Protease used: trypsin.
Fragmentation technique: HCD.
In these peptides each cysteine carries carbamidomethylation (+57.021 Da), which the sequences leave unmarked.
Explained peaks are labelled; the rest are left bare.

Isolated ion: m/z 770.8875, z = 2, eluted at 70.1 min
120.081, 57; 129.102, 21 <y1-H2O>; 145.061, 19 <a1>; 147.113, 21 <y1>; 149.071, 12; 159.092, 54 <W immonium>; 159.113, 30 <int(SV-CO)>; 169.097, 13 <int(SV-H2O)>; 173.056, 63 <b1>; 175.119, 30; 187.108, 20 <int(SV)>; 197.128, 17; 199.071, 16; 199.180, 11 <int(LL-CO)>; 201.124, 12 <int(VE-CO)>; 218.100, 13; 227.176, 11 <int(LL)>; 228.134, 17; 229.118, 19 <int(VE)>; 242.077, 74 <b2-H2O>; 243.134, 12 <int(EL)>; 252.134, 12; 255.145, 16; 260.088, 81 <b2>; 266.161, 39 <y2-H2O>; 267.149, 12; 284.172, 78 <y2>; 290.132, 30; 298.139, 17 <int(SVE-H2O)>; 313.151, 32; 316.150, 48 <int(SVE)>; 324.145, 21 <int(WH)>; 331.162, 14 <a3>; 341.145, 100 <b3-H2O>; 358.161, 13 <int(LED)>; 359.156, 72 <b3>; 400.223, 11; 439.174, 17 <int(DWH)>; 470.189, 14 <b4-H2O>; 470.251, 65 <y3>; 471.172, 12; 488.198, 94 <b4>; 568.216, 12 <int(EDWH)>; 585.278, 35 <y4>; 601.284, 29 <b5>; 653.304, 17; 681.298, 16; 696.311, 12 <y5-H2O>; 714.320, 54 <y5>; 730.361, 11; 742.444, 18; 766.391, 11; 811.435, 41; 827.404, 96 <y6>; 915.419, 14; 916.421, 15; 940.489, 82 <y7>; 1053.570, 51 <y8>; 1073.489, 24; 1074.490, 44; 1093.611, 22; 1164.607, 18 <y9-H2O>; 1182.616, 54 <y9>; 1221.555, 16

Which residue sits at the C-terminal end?
Lysine [K].

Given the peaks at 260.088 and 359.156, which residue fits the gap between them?
Measured gap 99.068 versus residue mass 99.068: a match to valine (V).

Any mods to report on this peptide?
Yes. Reportable: carbamylation on the N-terminus.

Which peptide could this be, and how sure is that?
[+43.0058]-ESVELLLEDWHK (prob. 0.99)

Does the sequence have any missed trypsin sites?
None were missed.